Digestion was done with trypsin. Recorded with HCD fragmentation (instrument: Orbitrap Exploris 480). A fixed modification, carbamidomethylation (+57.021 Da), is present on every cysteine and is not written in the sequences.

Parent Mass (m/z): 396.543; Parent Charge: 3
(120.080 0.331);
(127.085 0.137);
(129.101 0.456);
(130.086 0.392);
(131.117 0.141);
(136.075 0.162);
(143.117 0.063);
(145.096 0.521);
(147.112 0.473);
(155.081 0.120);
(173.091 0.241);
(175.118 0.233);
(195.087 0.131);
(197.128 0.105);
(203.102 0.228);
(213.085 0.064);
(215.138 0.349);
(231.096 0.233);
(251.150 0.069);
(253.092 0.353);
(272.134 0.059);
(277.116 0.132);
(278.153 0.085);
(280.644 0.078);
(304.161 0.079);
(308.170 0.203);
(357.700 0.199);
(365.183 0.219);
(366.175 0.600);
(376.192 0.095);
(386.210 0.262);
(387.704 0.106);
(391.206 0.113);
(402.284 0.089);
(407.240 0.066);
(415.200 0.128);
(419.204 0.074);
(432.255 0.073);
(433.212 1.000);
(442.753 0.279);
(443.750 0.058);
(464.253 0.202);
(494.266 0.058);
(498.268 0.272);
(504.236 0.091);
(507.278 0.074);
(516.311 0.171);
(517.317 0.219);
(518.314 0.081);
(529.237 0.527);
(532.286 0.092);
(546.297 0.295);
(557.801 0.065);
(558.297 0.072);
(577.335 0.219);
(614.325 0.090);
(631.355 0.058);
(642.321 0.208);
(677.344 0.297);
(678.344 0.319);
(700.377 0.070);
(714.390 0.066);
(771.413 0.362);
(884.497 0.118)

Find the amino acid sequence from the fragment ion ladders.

At charge 3+, a precursor m/z of 396.543 gives a neutral mass of 1186.607 Da.

y ions, from the C-terminus, starting at water plus a proton (19.018):
y1 175.118: +156.100 = R
y3 376.192: +201.074 = a gap (could be N + S, in either order)
y4 433.212: +57.020 = G
y5 546.297: +113.085 = L/I
Delta (MH+ - last y): 641.32 = an unresolved gap

Stepping through the b ions from the N-terminus, beginning from a proton (1.007):
b2 253.092: +252.085 = a gap (could be D + H, in either order)
b3 366.175: +113.083 = L/I
b4 529.237: +163.062 = Y
b5 642.321: +113.084 = L/I

These singly charged ions give only part of the sequence: [252.085 Da]LYLLG[201.074 Da]R. L = Leu or Ile.

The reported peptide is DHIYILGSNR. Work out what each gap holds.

The gap of 252.085 is DH, calculated 252.086.
The gap of 201.074 is SN, calculated 201.075.
Its calculated mass is 1186.609 Da, and the precursor gives 1186.607.

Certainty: firm
Labelled peaks:
175.118 → y1 +R
376.192 → y3 +SN
433.212 → y4 +G
546.297 → y5 +L
253.092 → b2 +DH
366.175 → b3 +I
529.237 → b4 +Y
642.321 → b5 +I
272.134 → y2-NH3
415.200 → y4-H2O
614.325 → a5
136.075 → imm. Y